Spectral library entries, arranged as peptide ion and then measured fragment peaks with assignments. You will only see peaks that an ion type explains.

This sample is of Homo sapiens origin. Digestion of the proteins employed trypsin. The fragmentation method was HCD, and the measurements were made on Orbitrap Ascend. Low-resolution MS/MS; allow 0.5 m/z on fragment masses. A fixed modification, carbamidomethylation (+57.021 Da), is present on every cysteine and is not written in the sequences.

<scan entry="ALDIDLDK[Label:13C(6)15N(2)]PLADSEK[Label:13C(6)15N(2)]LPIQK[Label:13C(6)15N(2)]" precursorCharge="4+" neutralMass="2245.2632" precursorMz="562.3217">
<mz_values>157.2 185.0 493.3 606.4 678.1 688.4 745.8 756.4</mz_values>
<intensity_values>64 47 56 43 52 60 100 34</intensity_values>
<ann>"a2+" "b2+" "y4+" "y5+" "y12++" "b13++ or y18+++" "y13++" "b7+"</ann>
</scan>
Chance of being right: 0.99

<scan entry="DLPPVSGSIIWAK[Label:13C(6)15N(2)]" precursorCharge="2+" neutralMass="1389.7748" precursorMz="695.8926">
<mz_values>137.1 155.1 159.1 226.2 412.1 522.3 525.4 533.3 582.0 869.6 968.5 1065.6 1162.7 1163.7</mz_values>
<intensity_values>10 9 5 8 6 4 5 14 100 15 6 21 6 6</intensity_values>
<ann>"y1-H2O+" "y1+" "immonium W" "y2+" "y3+" "b5+" "y4+" "y10++" "y11++" "y8+" "y9+" "y10+" "y11+" "y11+ isotope"</ann>
</scan>
Chance of being right: 0.99

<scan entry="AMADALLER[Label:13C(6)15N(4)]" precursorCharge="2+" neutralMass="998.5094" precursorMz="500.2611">
<mz_values>175.1 203.0 274.2 296.1 314.1 371.1 389.1 409.3 427.2 540.3 593.3 611.4 726.5 779.5 797.5 798.4 928.5</mz_values>
<intensity_values>31 13 2 2 5 3 2 3 12 14 2 42 44 3 100 5 3</intensity_values>
<ann>"a2+" "b2+" "b3+" "y2-H2O+" "y2+" "b4-H2O+" "b4+" "y3-H2O+" "y3+" "y4+" "y5-H2O+" "y5+" "y6+" "y7-H2O+" "y7+" "y7+ isotope" "y8+"</ann>
</scan>
Chance of being right: 0.99